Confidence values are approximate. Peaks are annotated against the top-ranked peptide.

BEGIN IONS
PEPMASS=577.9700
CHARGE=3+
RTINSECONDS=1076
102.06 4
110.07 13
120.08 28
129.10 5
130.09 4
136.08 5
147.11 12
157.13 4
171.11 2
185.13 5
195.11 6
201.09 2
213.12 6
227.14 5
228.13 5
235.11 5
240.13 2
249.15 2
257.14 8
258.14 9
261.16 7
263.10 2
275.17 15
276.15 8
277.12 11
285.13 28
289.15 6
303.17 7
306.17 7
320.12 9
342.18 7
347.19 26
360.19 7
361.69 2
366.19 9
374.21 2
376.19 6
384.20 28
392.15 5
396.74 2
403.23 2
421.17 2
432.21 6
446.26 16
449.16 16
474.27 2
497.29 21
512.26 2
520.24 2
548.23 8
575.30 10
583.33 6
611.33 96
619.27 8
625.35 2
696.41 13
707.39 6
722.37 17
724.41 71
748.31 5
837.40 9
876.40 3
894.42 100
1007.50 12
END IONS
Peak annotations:
mz,ion
147.11,y(1) +K
276.15,y(2) +E
347.19,y(3) +A
446.26,y(4) +V
575.30,y(5) +E
722.37,y(6) +F
361.69,y(6)^2
837.40,y(7) +D
894.42,y(8) +G
1007.50,y(9) +I
285.13,b(2) +HF
384.20,b(3) +V
497.29,b(4) +I
249.15,b(4)^2
611.33,b(5) +N
306.17,b(5)^2
724.41,b(6) +L
129.10,y(1)-18
130.09,y(1)-17
258.14,y(2)-18
366.19,b(3)-18
707.39,b(6)-17
257.14,a(2)
583.33,a(5)
696.41,a(6)
171.11,int. IG
201.09,int. AE
228.13,int. IN
235.11,int. DF-28
263.10,int. DF
277.12,int. FE
320.12,int. GDF
376.19,int. FEV
392.15,int. DFE
449.16,int. GDFE
102.06,imm(E)
110.07,imm(H)
120.08,imm(F)
Potential peptides:
#1 HFVINLIGDFEVAEK via the M+1 peak, probability 0.90
Theoretical neutral mass: 1729.9039 Da | Backbone bonds with an ion: 13 of 14 | From protein: Apolipoprotein B-100 (APOB, P04114) | Residues: 2319-2333 | Taxon: Homo sapiens | Precursor neutral mass: 1730.888 Da (M+1 peak) | Order taken from the database: H1-F2

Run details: The sample was obtained from Homo sapiens. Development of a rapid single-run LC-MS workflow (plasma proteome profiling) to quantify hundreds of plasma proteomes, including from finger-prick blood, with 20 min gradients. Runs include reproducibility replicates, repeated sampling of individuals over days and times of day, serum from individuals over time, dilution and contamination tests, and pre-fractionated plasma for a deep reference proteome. Digestion: trypsin. Spectra were acquired by HCD fragmentation.